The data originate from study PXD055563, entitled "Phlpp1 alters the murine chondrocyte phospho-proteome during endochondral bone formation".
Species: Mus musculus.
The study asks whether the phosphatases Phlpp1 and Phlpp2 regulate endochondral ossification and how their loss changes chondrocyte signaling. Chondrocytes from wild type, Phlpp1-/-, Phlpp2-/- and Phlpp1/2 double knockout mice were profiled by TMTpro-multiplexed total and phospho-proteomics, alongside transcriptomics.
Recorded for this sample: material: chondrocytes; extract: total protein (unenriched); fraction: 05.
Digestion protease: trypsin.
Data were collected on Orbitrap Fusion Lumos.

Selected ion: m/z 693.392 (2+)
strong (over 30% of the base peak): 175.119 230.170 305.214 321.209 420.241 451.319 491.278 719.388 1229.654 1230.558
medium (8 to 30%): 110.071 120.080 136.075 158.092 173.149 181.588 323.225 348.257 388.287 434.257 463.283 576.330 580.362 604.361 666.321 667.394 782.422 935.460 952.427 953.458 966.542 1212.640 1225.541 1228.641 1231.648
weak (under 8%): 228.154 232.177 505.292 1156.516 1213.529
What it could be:
  (tmtpro)-DALDSEK(tmtpro), probability 99%
Mods: a TMTpro tag on the N-terminus and a TMTpro tag on K7
Molecular formula: C47[13C]14H102N10[15N]4O21
Monoisotopic mass: 1384.7695 Da
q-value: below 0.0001
From protein: Protein diaphanous homolog 1 (Diaph1, O08808)
Protein positions: 512-518
Species: Mus musculus
Measured neutral mass: 1384.769 Da
Residues the ladder does not order: none
Assignments:
m/z 305.21: cleaved tag
m/z 420.24: b1
m/z 451.32: y1
m/z 463.28: a2
m/z 491.28: b2
m/z 580.36: y2
m/z 604.36: b3
m/z 667.39: y3
m/z 719.39: b4
m/z 782.42: y4
m/z 935.46: b6
m/z 966.54: y6